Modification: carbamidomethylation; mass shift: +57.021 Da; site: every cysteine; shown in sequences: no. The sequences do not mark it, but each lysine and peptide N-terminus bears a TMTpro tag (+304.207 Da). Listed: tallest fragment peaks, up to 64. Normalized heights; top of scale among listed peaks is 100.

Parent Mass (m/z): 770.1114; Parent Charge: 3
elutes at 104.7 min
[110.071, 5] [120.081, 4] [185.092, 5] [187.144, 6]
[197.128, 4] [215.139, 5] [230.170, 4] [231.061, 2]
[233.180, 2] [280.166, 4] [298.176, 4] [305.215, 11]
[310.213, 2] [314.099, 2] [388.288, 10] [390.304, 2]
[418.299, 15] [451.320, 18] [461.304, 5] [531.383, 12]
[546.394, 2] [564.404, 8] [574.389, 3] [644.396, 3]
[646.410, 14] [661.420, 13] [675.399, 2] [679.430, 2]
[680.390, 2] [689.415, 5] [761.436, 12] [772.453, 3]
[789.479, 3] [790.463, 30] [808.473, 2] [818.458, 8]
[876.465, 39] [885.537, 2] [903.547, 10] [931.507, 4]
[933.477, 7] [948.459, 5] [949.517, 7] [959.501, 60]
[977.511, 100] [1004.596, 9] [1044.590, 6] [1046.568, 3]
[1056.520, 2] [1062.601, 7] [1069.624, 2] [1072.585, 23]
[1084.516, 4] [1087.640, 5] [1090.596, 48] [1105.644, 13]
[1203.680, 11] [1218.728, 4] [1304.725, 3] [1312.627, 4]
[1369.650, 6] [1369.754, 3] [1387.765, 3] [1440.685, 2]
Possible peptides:
  ILDDDTIITTLEN(-nh3)LK: leaning
Precursor neutral mass: 2307.312 Da
Peak identities: internal-TI-CO = 187.14, internal-TI-H2O = 197.13, internal-TI = 215.14, internal-DD = 231.06, intact tag = 305.22, a1 = 390.30, b1 = 418.30, y1 = 451.32, b2 = 531.38, y2-H2O = 546.39, y2 = 564.40, y3-NH3 = 644.40, b3 = 646.41, y3 = 661.42, b4 = 761.44, y4-H2O = 772.45, y4 = 790.46, b5 = 876.47, y5-H2O = 885.54, y5 = 903.55, a6 = 949.52, b6-H2O = 959.50, b6 = 977.51, y6 = 1004.60, a7 = 1062.60, b7-H2O = 1072.59, y7-H2O = 1087.64, b7 = 1090.60, y7 = 1105.64, b8 = 1203.68, y8 = 1218.73, b9 = 1304.73, b10-H2O = 1387.77

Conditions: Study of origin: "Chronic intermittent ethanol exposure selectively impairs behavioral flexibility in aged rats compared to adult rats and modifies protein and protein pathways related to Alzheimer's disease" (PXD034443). The sample is from Rattus norvegicus. Conditions of this sample: material: hippocampus; time: aged (70 weeks old at start); tmt mix: ethanol gavage and water gavage rats; fraction: 4. Proteins were subjected to digestion with trypsin. Tandem mass spectra were obtained on Q Exactive HF.